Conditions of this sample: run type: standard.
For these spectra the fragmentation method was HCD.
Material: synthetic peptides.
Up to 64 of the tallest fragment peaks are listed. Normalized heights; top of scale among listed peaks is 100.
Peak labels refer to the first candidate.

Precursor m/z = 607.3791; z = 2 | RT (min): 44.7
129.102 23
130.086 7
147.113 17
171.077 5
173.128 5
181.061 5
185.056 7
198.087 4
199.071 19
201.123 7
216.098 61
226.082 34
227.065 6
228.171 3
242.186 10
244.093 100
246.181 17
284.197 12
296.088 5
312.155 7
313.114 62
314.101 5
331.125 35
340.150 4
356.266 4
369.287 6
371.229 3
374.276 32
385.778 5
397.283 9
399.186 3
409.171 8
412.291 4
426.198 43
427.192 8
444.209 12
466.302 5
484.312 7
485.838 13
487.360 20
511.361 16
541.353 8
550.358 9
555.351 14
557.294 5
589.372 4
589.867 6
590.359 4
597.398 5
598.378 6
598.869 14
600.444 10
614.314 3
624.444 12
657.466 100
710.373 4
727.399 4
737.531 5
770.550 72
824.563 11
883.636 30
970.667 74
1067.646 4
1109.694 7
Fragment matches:
ion	m/z
y1-H2O	129.102
y1-NH3	130.086
y1	147.113
int. SL-CO	173.128
int. SL	201.123
a2	216.098
b2-H2O	226.082
b2-NH3	227.065
y2-H2O	228.171
int. IK	242.186
b2	244.093
y2	246.181
int. LLG	284.197
b3-H2O	313.114
b3-NH3	314.101
b3	331.125
y3-H2O	356.266
int. SLLG	371.229
y3	374.276
y7++	385.778
int. LLGL	397.283
int. GLIK	412.291
b4-H2O	426.198
b4	444.209
y9++	485.838
y4	487.360
y10-H2O++	541.353
y10++	550.358
b5	557.294
precursor-H2O++	598.378
precursor-NH3++	598.869
y5	600.444
b6	614.314
y6	657.466
b7-NH3	710.373
b7	727.399
y7	770.550
y8	883.636
y9	970.667
b10	1067.646
Call: NESLLGLIKVK
How sure: 0.99
Modifications: none; Molecular formula: C55H100N14O16; Theoretical neutral mass: 1212.7442 Da; Precursor mass error: -0.4 ppm; Precursor neutral mass: 1212.744 Da